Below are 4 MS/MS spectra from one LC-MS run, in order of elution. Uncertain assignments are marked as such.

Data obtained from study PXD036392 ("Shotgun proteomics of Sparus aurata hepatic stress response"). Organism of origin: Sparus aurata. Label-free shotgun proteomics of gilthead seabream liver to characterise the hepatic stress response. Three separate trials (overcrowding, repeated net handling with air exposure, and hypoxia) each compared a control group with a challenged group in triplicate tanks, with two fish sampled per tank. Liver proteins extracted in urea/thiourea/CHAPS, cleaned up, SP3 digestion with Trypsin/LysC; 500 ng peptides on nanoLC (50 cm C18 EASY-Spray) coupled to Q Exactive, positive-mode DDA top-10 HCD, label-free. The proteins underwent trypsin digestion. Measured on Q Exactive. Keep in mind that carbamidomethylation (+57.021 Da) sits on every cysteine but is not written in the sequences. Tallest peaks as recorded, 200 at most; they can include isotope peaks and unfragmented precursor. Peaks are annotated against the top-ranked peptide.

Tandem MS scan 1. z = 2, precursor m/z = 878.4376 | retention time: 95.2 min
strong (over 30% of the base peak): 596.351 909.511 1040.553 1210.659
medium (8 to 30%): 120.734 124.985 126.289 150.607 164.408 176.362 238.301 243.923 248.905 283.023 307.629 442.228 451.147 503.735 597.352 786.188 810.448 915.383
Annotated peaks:
y6	596.351
y8 +VD	810.448
y9 +V	909.511
y10 +M	1040.553
y12 +GL	1210.659
y6 M+1	597.352
Shortlist:
* SN[+0.9840]GQGTGLMVVDGPGLPR [85%]
Calculated mass: 1754.8621 Da; Mass error: -0.8 ppm; Share of listed intensity explained: 46%; Bonds covered: 5 of 17; Order taken from the database: S1-T6, G7-L8, V11-D12, G13-R18

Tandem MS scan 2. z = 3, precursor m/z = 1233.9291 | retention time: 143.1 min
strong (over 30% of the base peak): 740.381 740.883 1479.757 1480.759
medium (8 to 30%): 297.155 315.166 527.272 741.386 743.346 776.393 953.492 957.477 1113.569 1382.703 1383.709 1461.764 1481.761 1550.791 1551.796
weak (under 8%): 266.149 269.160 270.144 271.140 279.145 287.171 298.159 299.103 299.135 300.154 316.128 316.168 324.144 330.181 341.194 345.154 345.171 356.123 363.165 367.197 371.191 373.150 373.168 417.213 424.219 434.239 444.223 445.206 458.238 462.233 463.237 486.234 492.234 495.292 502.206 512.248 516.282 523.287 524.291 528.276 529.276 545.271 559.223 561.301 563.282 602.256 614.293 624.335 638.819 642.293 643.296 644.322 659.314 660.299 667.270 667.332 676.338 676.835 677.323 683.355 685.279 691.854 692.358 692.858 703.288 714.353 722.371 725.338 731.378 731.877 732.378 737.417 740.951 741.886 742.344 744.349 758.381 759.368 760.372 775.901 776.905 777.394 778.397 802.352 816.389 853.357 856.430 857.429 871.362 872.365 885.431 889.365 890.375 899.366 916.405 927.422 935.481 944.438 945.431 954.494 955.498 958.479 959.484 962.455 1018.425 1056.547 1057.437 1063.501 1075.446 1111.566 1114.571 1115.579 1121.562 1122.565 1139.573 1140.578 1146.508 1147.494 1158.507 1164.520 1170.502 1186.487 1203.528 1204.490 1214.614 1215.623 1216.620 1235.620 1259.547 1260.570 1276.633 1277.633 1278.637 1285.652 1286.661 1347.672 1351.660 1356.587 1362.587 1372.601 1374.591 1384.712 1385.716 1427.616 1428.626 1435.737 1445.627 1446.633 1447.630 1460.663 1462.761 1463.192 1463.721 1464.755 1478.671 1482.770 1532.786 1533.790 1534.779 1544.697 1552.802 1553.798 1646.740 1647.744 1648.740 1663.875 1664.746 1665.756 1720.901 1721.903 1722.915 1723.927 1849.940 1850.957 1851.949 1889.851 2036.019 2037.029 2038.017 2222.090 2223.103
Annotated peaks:
y3 +HGK	341.194
y4 +W	527.272
y5 +D	642.293
y6 +T	743.346
y7 +L	856.430
y8 +T	957.477
y9 +V	1056.547
y10 +G	1113.569
y11 +T	1214.614
y12 +A	1285.652
y13 +P	1382.703
y13++	691.854
y14 +P	1479.757
y14++	740.381
y15 +A	1550.791
y15++	775.901
y16 +L	1663.875
y17 +G	1720.901
y18 +E	1849.940
y19 +W	2036.019
y20 +W	2222.090
b3 +NTV	315.166
b4 +F	462.233
b5 +T	563.282
b6 +N	677.323
b7 +V	776.393
b9 +GE	962.455
b10 +T	1063.501
b15	1478.671
b16 +W	1664.746
y6-H2O	725.338
y14-H2O++	731.378
y15-H2O	1532.786
b3-H2O	297.155
b4-H2O	444.223
b4-NH3	445.206
b5-H2O	545.271
b6-H2O	659.314
b6-NH3	660.299
b7-H2O	758.381
b7-NH3	759.368
b8-NH3	816.389
b9-H2O	944.438
b9-NH3	945.431
b14-NH3	1362.587
b15-H2O	1460.663
b16-H2O	1646.740
a3	287.171
a4	434.239
internal-APP	266.149
internal-PAT	270.144
internal-NVG	271.140
internal-EGL	300.154
internal-WE	316.128
internal-WH	324.144
internal-FTN-H2O	345.154
internal-WW-CO	345.171
internal-FTN	363.165
internal-PPAT	367.197
internal-EGLA	371.191
internal-WEG	373.150
internal-WW	373.168
internal-PPATG	424.219
internal-WEGL	486.234
internal-WWE	502.206
internal-PPATGV	523.287
b3-H2O M+1	298.159
b3 M+1	316.168
b4 M+1	463.237
internal-PPATGV M+1	524.291
y4 M+1	528.276
y4 M+2	529.276
y5 M+1	643.296
y13++ M+1	692.358
y13++ M+2	692.858
y14-H2O++ M+1	731.877
y14-H2O++ M+2	732.378
y14++ M+1	740.883
y14++ M+2	741.386
y14++ M+3	741.886
y6 M+1	744.349
b7-NH3 M+1	760.372
b7 M+1	777.394
b7 M+2	778.397
y7 M+1	857.429
y8 M+1	958.479
y8 M+2	959.484
y10 M+1	1114.571
y10 M+2	1115.579
y11 M+1	1215.623
y11 M+2	1216.620
y12 M+1	1286.661
y13 M+1	1383.709
y13 M+2	1384.712
y13 M+3	1385.716
y14 M+1	1480.759
y14 M+2	1481.761
y14 M+3	1482.770
y15-H2O M+1	1533.790
y15 M+1	1551.796
y15 M+2	1552.802
y15 M+3	1553.798
b16-H2O M+1	1647.744
b16-H2O M+2	1648.740
b16 M+1	1665.756
y17 M+1	1721.903
y17 M+2	1722.915
y17 M+3	1723.927
y18 M+1	1850.957
y18 M+2	1851.949
y19 M+1	2037.029
y19 M+2	2038.017
y20 M+1	2223.103
Shortlist:
* NTVFTNVGETSDGGVWWEGLAPPATGVTLTDWHGK [75%]

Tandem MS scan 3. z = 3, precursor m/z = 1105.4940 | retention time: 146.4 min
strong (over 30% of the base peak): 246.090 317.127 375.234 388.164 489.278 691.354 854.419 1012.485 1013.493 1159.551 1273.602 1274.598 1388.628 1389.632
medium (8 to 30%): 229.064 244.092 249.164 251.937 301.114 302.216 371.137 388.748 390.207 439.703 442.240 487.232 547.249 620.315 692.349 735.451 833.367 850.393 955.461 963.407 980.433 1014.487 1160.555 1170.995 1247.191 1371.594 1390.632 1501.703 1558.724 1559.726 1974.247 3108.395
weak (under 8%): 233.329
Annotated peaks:
y3 +SLR	375.234
y4 +N	489.278
y5 +M	620.315
y6 +A	691.354
y7 +Y	854.419
y8 +T	955.461
y9 +G	1012.485
y10 +F	1159.551
y11 +N	1273.602
y12 +D	1388.628
y13 +I	1501.703
y14 +G	1558.724
b2 +NM	246.090
b3 +A	317.127
b4 +A	388.164
b5 +V	487.232
b9	980.433
y12-NH3	1371.594
b2-NH3	229.064
b4-NH3	371.137
b9-NH3	963.407
internal-QD	244.092
internal-GQD	301.114
y9 M+1	1013.493
y10 M+1	1160.555
y11 M+1	1274.598
y12 M+1	1389.632
y12 M+2	1390.632
y14 M+1	1559.726
Shortlist:
* NMAAVYQAMM[+15.9949]EAGQDQGIDNFGTYAMNSLR picked at isotope +1 [80%]
* NMAAVYQAM[+15.9949]MEAGQDQGIDNFGTYAMNSLR picked at isotope +1 [5%]

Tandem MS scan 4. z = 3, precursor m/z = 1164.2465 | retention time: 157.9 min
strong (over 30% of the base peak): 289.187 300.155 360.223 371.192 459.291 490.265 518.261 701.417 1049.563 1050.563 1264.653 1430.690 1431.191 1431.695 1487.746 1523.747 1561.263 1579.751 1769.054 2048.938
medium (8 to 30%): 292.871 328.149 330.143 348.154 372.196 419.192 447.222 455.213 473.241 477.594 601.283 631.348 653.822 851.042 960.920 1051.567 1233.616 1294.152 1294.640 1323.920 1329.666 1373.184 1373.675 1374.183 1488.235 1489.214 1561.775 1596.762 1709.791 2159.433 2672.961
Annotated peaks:
y3 +AAK	289.187
y4 +A	360.223
y5 +V	459.291
y7 +EL	701.417
y10 +GYQ	1049.563
y12 +SQ	1264.653
y15 +GEE	1579.751
y24++	1294.152
y25++ +A	1329.666
y26++ +S	1373.184
y27++ +D	1430.690
b3 +AVE	300.155
b4 +A	371.192
b5 +F	518.261
b6 +I	631.348
a5	490.265
internal-EAF-H2O	330.143
internal-EAF	348.154
internal-VEAF	447.222
b4 M+1	372.196
y26++ M+1	1373.675
y26++ M+2	1374.183
y27++ M+1	1431.191
y27++ M+2	1431.695
Shortlist:
* AVEAFIDSAEVVVIGFLEGEESQGYQELVAAAK and a sodium ion in place of a proton (+21.982 Da), position not fixed by the fragments [40%]